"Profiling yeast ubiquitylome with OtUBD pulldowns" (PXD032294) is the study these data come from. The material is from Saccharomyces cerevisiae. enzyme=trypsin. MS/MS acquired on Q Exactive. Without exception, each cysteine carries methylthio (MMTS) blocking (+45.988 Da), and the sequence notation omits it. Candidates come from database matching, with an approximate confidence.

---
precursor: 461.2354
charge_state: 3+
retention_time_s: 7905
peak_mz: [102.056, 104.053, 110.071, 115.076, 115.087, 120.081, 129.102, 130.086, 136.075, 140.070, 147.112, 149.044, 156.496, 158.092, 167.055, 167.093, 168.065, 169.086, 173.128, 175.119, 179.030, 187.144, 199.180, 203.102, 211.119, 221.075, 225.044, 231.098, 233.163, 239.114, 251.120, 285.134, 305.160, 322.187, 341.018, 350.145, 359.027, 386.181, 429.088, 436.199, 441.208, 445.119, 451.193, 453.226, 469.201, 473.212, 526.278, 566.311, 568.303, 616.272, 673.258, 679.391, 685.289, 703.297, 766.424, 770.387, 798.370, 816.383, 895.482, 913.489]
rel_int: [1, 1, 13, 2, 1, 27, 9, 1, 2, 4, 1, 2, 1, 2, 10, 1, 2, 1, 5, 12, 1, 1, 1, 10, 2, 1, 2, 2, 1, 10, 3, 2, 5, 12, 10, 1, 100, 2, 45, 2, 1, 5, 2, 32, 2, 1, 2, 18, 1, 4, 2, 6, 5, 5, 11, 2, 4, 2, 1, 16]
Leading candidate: TETHFSLLMFR
Reliability: almost certain, 99%
Modifications: none
Elemental formula: C63H96N16O17S
Mass error: -1.2 ppm
Intensity explained: 49%
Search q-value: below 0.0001
Species: Saccharomyces cerevisiae
Stretches of unproven order: T1-E2, T3-H4
Interpreted peaks:
- E immonium, 102.056
- M immonium, 104.053
- H immonium, 110.071
- F immonium, 120.081
- y1-NH3, 158.092
- y1, 175.119
- a2, 203.102
- TH-CO internal, 211.119
- b2, 231.098
- TH internal, 239.114
- HF internal, 285.134
- y2-NH3, 305.160
- y2, 322.187
- THF internal, 386.181
- y3-NH3, 436.199
- a4, 441.208
- b4-H2O, 451.193
- y3, 453.226
- b4, 469.201
- THFS internal, 473.212
- y4, 566.311
- b5, 616.272
- y5, 679.391
- b6-H2O, 685.289
- b6, 703.297
- y6, 766.424
- b7-H2O, 798.370
- b7, 816.383
- y7-H2O, 895.482
- y7, 913.489